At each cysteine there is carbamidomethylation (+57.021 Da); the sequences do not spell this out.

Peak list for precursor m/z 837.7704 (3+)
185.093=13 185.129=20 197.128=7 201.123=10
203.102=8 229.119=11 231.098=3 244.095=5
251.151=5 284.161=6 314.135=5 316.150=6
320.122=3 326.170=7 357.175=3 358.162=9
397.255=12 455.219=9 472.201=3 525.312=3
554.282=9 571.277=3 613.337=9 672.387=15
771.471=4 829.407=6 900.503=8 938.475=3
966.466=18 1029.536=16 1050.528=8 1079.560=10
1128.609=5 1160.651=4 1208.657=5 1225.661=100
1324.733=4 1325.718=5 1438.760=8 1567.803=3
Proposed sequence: AITTESIDLENVPVEEVFQHLK
Match probability: 0.99
Not ruled out: none in contention
Mods: none
Monoisotopic mass: 2510.2904 Da
Bond coverage: 11 of 21
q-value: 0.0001
Observed mass: 2510.289 Da
Stretches of unproven order: A1-I2, T3-L9, E16-V17, H20-K22
Fragment annotation: internal TT-H2O = 185.093, b2 = 185.129, internal VP = 197.128, internal SI = 201.123, internal TT = 203.102, internal ID = 229.119, internal TE = 231.098, internal EN = 244.095, internal HL = 251.151, internal SID = 316.150, internal PVE = 326.170, internal LEN = 357.175, internal DLE = 358.162, y3 = 397.255, y4 = 525.312, internal PVEEV = 554.282, y10^2 = 613.337, y5 = 672.387, y7 = 900.503, y8 = 1029.536, y9 = 1128.609, y10 = 1225.661, y11 = 1324.733, y12 = 1438.760, y13 = 1567.803

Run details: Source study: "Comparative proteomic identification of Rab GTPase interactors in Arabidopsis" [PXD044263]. This sample is of Arabidopsis thaliana origin. Experimental condition: strain: Col-0; material: roots; treatment: naphthyl acetic acid; dose: 5 µM; time: 3 days after treatment (17 days growth); medium: 0.3x Murashige and Skoog, 1% sucrose, liquid; extract: anti-GFP co-immunoprecipitation of crosslinked microsomes. Peptides were generated by digestion with trypsin. Mass spectrometer used: Q Exactive.